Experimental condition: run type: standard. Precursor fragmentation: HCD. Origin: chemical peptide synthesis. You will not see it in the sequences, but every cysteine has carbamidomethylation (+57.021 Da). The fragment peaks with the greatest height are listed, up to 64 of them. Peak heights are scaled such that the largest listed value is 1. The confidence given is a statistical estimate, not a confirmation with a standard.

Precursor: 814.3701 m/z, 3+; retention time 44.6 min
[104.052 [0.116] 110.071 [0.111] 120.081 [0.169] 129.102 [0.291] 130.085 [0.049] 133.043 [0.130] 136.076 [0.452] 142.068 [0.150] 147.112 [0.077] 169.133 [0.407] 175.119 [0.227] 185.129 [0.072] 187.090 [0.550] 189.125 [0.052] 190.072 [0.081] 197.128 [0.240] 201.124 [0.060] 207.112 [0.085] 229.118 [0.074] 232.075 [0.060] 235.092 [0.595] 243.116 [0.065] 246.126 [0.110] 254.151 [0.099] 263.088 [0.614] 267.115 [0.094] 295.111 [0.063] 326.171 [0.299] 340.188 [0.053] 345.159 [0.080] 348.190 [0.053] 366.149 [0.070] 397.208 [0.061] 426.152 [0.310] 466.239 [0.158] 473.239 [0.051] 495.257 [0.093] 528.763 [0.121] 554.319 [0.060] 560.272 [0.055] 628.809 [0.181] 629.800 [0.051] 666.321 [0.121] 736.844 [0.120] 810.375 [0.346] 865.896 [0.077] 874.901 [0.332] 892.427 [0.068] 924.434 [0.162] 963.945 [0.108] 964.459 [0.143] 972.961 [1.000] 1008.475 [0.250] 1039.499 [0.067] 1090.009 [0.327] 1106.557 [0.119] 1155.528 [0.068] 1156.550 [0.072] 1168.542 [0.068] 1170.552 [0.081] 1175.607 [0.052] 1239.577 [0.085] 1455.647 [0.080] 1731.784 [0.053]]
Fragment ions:
| m/z | ion |
|---|---|
| 175.12 | y1+ +R |
| 466.24 | y3+ +YQ |
| 666.32 | y5+ +AE |
| 528.76 | y8++ +FSR |
| 628.81 | y10++ +AE |
| 736.84 | y12++ +SE |
| 810.38 | y13++ +F |
| 874.90 | y14++ +E |
| 924.43 | y15++ +V |
| 972.96 | y16++ +P |
| 1008.48 | y17++ +A |
| 1090.01 | y18++ +Y |
| 1155.53 | y19++ +M |
| 263.09 | b2+ +MM |
| 426.15 | b3+ +Y |
| 892.43 | y7-NH3+ |
| 1039.50 | y8-NH3+ |
| 1168.54 | y9-NH3+ |
| 1239.58 | y10-NH3+ |
| 1455.65 | y12-NH3+ |
| 1731.78 | y14-NH3+ |
| 865.90 | y14-H2O++ |
| 963.95 | y16-H2O++ |
| 235.09 | a2+ |
| 169.13 | int PV-CO |
| 197.13 | int PV |
| 201.12 | int VE-CO |
| 229.12 | int VE |
| 267.12 | int MY-CO |
| 295.11 | int MY |
| 326.17 | int PVE |
| 366.15 | int MYA |
| 397.21 | int APVE |
| 473.24 | int PVEF |
| 560.27 | int PVEFS |
| 104.05 | imm. M |
| 120.08 | imm. F |
| 136.08 | imm. Y |
Proposed peptide: MMYAPVEFSEAEFSRAEYQR
Confidence in the match: very strong
Modified residues: none; Molecular formula: C108H157N27O34S2; Precursor error: +2.3 ppm; Matched intensity: 73%; Cleavages seen: 13 of 19; Order taken from the database: S9-E10, A11-E12, F13-R15, A16-E17, Y18-Q19